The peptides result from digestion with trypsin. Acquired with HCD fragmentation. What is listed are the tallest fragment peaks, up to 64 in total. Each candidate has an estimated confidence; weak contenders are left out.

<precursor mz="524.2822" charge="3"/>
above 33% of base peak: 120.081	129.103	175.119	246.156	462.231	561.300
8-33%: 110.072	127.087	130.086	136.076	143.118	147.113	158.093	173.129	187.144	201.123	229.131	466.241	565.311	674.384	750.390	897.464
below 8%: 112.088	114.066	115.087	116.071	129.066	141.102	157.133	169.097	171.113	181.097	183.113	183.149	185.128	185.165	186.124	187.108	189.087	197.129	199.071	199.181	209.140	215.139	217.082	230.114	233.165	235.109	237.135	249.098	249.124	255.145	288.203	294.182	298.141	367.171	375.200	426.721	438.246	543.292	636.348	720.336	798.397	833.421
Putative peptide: VTQHVANFLVSEAR, firm, 99%
Chemical formula: C69H111N21O21; Share of listed intensity explained: 68%; Backbone bonds with an ion: 11 of 13; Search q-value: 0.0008; Measured neutral mass: 1569.825 Da; Order not fixed by the main ion series: V1-T2, Q3-H4
Matched peaks: 175.119 [y1] | 246.156 [y2] | 375.200 [y3] | 462.231 [y4] | 561.300 [y5] | 674.384 [y6] | 201.123 [b2] | 466.241 [b4] | 565.311 [b5] | 636.348 [b6] | 750.390 [b7] | 897.464 [b8] | 158.093 [y1-NH3] | 229.131 [y2-NH3] | 543.292 [y5-H2O] | 183.113 [b2-H2O] | 173.129 [a2] | 438.246 [a4] | 143.118 [internal-VA-CO] | 169.097 [internal-VS-H2O] | 171.113 [internal-VA] | 187.108 [internal-VS] | 189.087 [internal-SE-CO] | 199.071 [internal-SE-H2O] | 209.140 [internal-HV-CO] | 217.082 [internal-SE] | 230.114 [internal-TQ] | 237.135 [internal-HV] | 367.171 [internal-TQH] | 110.072 [imm H] | 112.088 [imm R-NH3] | 120.081 [imm F]